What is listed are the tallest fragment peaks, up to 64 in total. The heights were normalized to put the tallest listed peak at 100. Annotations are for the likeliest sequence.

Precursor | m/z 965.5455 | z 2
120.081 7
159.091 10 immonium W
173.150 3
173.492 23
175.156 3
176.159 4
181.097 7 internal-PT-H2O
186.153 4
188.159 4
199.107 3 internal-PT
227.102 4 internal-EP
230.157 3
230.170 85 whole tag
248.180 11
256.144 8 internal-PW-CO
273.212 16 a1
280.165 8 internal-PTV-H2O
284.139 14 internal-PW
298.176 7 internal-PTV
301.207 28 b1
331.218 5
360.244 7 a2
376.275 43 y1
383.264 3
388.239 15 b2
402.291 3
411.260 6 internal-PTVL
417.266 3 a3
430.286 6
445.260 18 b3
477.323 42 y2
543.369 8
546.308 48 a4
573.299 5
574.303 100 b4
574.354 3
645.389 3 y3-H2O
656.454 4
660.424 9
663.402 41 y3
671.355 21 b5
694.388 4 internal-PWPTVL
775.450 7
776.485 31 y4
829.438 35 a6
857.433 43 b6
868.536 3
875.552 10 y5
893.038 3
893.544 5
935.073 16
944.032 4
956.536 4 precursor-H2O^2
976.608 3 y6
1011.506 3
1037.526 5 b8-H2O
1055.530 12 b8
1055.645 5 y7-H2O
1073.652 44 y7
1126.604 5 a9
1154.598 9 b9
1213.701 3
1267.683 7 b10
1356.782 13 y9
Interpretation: [TMT6plex]-ASGEPWPTVLWTK[TMT6plex], 0.99
Calculated monoisotopic mass: 1929.0766 Da; Mass error: -0.1 ppm; Share of listed intensity explained: 83%; Precursor neutral mass: 1929.076 Da; Order not shown by the fragments: none

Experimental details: organism=Sus scrofa domesticus. Conditions of this sample: strain: Large White; material: myocardial tissue. The digestion used trypsin. The peptide ions were fragmented by HCD; the mass spectrometer was Orbitrap Fusion.